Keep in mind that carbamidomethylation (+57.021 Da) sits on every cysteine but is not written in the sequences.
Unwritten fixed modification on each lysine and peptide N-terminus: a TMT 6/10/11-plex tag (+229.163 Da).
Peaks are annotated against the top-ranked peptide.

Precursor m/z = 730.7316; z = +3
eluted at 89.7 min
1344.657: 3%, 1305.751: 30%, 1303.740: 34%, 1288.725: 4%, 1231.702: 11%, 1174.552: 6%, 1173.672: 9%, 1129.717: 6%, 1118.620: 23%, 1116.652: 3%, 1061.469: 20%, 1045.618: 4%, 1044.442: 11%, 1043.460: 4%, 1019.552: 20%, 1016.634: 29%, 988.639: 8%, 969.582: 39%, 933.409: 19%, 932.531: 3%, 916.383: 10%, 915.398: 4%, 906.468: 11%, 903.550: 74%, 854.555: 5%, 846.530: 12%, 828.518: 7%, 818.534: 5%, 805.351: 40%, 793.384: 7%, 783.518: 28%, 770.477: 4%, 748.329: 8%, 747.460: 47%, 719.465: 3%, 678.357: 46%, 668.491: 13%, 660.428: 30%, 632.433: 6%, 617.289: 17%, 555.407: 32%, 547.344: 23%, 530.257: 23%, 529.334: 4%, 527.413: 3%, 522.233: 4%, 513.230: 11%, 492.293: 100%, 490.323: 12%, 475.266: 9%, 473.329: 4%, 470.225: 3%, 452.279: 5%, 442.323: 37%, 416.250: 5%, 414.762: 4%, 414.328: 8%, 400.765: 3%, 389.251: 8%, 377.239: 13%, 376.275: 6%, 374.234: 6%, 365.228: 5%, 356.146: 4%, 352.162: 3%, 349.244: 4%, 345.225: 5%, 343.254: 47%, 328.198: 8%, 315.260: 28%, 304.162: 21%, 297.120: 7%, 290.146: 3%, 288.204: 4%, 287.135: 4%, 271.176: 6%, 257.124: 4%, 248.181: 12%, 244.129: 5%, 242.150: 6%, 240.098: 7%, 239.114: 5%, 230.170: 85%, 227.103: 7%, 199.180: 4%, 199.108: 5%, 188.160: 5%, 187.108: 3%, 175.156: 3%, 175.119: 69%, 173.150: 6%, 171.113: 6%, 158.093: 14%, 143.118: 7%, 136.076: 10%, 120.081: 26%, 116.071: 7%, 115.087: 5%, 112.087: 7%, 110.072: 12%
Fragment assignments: y1 +R (175.119) | y2 +E (304.162) | y4 +PE (530.257) | y5 +S (617.289) | y6 +M (748.329) | y7 +G (805.351) | y8 +Q (933.409) | y9 +Q (1061.469) | y10 +I (1174.552) | y12 +GL (1344.657) | b1 +F (377.239) | b2 +L (490.323) | b3 +G (547.344) | b4 +L (660.428) | b5 +S (747.460) | b6 +V (846.530) | b7 +G (903.550) | b8 +L (1016.634) | b9 +I (1129.717) | y1-NH3 (158.093) | y2-NH3 (287.135) | y4-NH3 (513.230) | y8-H2O (915.398) | y8-NH3 (916.383) | y9-H2O (1043.460) | y9-NH3 (1044.442) | y9-H2O^2 (522.233) | b3-H2O (529.334) | b6-H2O (828.518) | a1 (349.244) | a4 (632.433) | a5 (719.465) | a6 (818.534) | a8 (988.639) | internal SVG (244.129) | internal PEE (356.146) | Imm-R-NH3 (112.087) | Imm-F (120.081) | cleaved tag (230.170)
Possible identities:
* FLGLSVGLIQQGMSPEER [secure, 99%]
Elemental formula: C94[13C]4H161N24[15N]O29S
Precursor error: +0.6 ppm
Cleavages seen: 16 of 17
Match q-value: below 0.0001
Source protein: Protein translocase subunit SecA (secA, Q55357)
Residues: 153-170
Measured neutral mass: 2189.173 Da
Apparently also in the isolation window: LVLIDADFGLR (2+, m/z 730.94): y2 (288.204) | y3 (345.225) | b2 (442.323) | y4 (492.293) | b3 (555.407) | b4 (668.491) | y6 (678.357) | b5 (783.518) | y7 (793.384) | b6 (854.555) | y8 (906.468) | b7 (969.582) | y9 (1019.552) | b8 (1116.652) | y10 (1118.620) | b9 (1173.672)

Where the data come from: The sample is from Synechococcus elongatus PCC 7942 = FACHB-805. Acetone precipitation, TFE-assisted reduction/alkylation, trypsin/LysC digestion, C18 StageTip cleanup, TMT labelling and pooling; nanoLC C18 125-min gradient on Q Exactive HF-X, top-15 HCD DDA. Experimental condition: strain: PCC 7942; method: TMT labelling, nanoLC-MS/MS Q Exactive HF-X, HCD DDA; mixed conditions: uninduced, 2 h induced, 4 h induced degron system (3 replicates each). Protein cleavage by trypsin.